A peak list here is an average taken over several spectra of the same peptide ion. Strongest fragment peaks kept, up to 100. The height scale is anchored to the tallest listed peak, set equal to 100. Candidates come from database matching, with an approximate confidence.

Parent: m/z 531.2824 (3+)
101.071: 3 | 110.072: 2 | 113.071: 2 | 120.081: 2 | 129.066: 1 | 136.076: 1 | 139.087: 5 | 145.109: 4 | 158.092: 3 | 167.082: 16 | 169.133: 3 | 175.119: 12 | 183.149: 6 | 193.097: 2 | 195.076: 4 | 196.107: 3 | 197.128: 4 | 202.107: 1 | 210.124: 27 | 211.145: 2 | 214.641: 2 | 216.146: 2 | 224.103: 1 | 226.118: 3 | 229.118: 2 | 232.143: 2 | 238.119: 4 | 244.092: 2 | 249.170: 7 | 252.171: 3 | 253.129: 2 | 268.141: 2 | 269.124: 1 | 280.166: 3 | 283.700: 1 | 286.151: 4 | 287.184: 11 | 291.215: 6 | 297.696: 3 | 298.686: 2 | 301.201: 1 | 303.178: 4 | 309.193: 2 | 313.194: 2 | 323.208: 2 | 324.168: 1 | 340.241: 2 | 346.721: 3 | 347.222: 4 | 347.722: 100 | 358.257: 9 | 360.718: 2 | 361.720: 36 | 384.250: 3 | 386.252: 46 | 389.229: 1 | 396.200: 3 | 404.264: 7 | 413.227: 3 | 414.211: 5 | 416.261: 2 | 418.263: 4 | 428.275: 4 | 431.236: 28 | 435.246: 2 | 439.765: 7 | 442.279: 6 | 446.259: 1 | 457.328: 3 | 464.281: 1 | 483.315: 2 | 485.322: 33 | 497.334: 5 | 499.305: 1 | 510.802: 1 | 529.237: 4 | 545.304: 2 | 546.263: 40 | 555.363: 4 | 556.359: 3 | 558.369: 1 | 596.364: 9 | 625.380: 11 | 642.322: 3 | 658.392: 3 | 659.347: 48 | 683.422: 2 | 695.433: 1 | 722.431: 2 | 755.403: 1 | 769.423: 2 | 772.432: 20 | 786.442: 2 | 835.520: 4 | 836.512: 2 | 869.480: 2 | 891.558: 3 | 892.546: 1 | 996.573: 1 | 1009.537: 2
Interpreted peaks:
659.347 → y5
386.252 → b3
546.263 → y4
485.322 → b4
431.236 → y3
772.432 → y6
175.119 → y1
287.184 → b2
625.380 → b6-H3PO4
358.257 → a3
183.149 → internal PL-CO
414.211 → y3-NH3
286.151 → y2-NH3
835.520 → b8-H3PO4
303.178 → y2
145.109 → tag ion
529.237 → y4-NH3
101.071 → imm(Q)
556.359 → b5
457.328 → a4
158.092 → y1-NH3
413.227 → y3-H2O
642.322 → y5-NH3
216.146 → b1
211.145 → internal PL
722.431 → b7-H3PO4
435.246 → y7²⁺
836.512 → b8-H3PO4 M+1
869.480 → y7
244.092 → internal DQ
229.118 → internal LD
1009.537 → y9-H3PO4
755.403 → y6-NH3
Candidate peptides:
* [iTRAQ4plex]-AAVVAS[Phospho]PLLDQQR | 0.99
Elemental formula: C63[13C]3H115N19[15N]O23P; Monoisotopic mass: 1590.8253 Da; Cleavages seen: 12 of 12; From protein: Zinc finger CCCH domain-containing protein 13 (Zc3h13, E9Q784)

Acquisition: The analysed material came from Mus musculus. The data were collected using HCD fragmentation.